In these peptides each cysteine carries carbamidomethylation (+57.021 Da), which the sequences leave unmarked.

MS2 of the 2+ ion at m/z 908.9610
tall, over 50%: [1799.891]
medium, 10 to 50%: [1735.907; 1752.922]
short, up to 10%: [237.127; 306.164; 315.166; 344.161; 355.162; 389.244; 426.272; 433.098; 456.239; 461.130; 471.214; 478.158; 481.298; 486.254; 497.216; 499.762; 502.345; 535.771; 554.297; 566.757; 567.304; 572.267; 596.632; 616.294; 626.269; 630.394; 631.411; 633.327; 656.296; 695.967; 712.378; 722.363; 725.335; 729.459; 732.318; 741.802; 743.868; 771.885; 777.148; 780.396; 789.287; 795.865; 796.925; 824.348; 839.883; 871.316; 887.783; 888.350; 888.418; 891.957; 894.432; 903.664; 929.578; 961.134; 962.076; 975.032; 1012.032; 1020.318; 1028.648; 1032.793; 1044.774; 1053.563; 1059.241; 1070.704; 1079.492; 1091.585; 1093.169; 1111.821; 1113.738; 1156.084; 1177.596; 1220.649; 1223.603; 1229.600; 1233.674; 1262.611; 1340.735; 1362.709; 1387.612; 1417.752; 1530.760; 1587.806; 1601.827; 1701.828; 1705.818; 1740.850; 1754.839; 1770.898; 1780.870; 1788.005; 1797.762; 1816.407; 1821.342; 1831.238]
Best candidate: QSM[+15.9949]DSSHVSLVQLTLR (70%); alternatively other (30%)
Precursor neutral mass: 1815.907 Da
Fragment ions: 789.287: b7 | 929.578: y8 | 1601.827: y14 | 729.459: y6 | 871.316: b8-NH3 | 888.350: b8 | 478.158: b4 | 630.394: y5 | 1028.648: y9 | 824.348: b8-CH4SO | 461.130: b4-NH3 | 389.244: y3

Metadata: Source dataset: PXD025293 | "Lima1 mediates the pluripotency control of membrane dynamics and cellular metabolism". Species sampled: Mus musculus. Recorded for this sample: treatment: proximity-dependent biotinylation of Lima1 interactors; extract: anti-biotin antibody enrichment of biotinylated peptides. Protease: trypsin. Instrument: timsTOF Pro. Multiply charged fragments may be listed at their singly charged m/z, since the data were charge-deconvoluted.